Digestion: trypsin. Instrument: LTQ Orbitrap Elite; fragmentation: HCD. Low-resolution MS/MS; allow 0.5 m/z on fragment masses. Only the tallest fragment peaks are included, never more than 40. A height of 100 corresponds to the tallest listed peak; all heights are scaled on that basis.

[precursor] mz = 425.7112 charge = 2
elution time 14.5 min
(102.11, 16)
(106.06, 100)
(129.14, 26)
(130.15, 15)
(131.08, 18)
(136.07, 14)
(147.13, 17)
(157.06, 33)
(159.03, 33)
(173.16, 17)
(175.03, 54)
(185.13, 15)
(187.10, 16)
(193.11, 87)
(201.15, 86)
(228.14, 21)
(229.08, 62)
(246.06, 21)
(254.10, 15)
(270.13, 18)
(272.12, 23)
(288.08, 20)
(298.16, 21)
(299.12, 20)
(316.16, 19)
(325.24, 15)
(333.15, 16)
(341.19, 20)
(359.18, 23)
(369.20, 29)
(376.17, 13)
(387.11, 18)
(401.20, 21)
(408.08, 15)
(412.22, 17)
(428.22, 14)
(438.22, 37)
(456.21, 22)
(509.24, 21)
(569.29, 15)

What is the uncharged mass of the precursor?
The m/z less the proton mass (1.00728), all multiplied by 2, is 849.408 Da.

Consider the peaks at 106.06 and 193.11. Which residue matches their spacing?
The distance between the peaks is 87.05, which fits the residue mass of serine (S), 87.03.

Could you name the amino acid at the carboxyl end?
S = serine.

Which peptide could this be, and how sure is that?
* VESALSASS (confidence 0.99)

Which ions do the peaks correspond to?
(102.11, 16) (?)
(106.06, 100) (y1)
(129.14, 26) (?)
(130.15, 15) (?)
(131.08, 18) (?)
(136.07, 14) (?)
(147.13, 17) (?)
(157.06, 33) (?)
(159.03, 33) (?)
(173.16, 17) (?)
(175.03, 54) (y2-H2O)
(185.13, 15) (?)
(187.10, 16) (?)
(193.11, 87) (y2)
(201.15, 86) (a2)
(228.14, 21) (?)
(229.08, 62) (b2)
(246.06, 21) (?)
(254.10, 15) (?)
(270.13, 18) (?)
(272.12, 23) (?)
(288.08, 20) (a3)
(298.16, 21) (b3-H2O)
(299.12, 20) (?)
(316.16, 19) (b3)
(325.24, 15) (?)
(333.15, 16) (y4-H2O)
(341.19, 20) (?)
(359.18, 23) (?)
(369.20, 29) (b4-H2O)
(376.17, 13) (?)
(387.11, 18) (b4)
(401.20, 21) (?)
(408.08, 15) (?)
(412.22, 17) (?)
(428.22, 14) (?)
(438.22, 37) (?)
(456.21, 22) (?)
(509.24, 21) (?)
(569.29, 15) (b6-H2O)

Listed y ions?
y1 and y2.